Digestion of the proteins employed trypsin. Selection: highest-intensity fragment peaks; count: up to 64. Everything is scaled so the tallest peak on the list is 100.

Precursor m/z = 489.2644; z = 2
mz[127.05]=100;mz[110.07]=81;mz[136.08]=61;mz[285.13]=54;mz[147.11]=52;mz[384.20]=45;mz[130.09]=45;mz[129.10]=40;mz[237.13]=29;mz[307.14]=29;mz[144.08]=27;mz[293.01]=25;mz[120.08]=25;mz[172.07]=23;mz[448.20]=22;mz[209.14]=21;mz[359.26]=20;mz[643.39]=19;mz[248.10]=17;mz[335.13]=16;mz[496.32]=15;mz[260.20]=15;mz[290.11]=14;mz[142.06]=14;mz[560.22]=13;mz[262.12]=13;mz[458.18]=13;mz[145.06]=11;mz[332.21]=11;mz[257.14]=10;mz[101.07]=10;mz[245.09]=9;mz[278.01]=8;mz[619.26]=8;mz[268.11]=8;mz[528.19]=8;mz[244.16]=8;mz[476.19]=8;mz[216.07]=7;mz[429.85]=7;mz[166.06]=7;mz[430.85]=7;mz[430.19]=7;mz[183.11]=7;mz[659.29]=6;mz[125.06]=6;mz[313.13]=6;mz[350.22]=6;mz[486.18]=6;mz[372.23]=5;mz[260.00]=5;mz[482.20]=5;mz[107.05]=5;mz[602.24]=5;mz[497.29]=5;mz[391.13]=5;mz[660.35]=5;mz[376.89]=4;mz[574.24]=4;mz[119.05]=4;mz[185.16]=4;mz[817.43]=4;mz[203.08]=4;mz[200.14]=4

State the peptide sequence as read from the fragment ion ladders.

The precursor, m/z 489.2644 with charge state 2+, has neutral mass 976.514 Da.

y series read C-terminus first; origin at water plus a proton (19.018):
y1 147.11: +128.09 = K
y2 260.20: +113.09 = L/I
y3 359.26: +99.06 = V
y4 496.32: +137.06 = H
y5 643.39: +147.07 = F
From: last y ion; to: whole peptide (MH+); difference: 334.13 = residues left unassigned

From a start of one proton (1.007), the b ions read from the N-terminal end:
b1 172.07: +171.06 = N with the terminal +57.02
b2 335.13: +163.06 = Y
b3 482.20: +147.07 = F
b4 619.26: +137.06 = H
How far from the last b ion to MH+ minus water? 340.25 = residues left unassigned

Peptide matched to the spectrum: [+57.0215]-NYFHVLK, computed mass 976.513 Da. Note that the steps do not separate L from I.

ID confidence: 85%
Fragment ions:
| m/z | ion |
|---|---|
| 147.11 | y1 |
| 260.20 | y2 |
| 359.26 | y3 |
| 496.32 | y4 |
| 643.39 | y5 |
| 172.07 | b1 |
| 335.13 | b2 |
| 482.20 | b3 |
| 619.26 | b4 |
| 129.10 | y1-18 |
| 130.09 | y1-17 |
| 602.24 | b4-17 |
| 144.08 | a1 |
| 307.14 | a2 |
| 209.14 | HV-28 internal |
| 237.13 | HV internal |
| 257.14 | FH-28 internal |
| 285.13 | FH internal |
| 350.22 | HVL internal |
| 384.20 | FHV internal |
| 448.20 | YFH internal |
| 497.29 | FHVL internal |
| 110.07 | imm(H) |
| 120.08 | imm(F) |
| 136.08 | imm(Y) |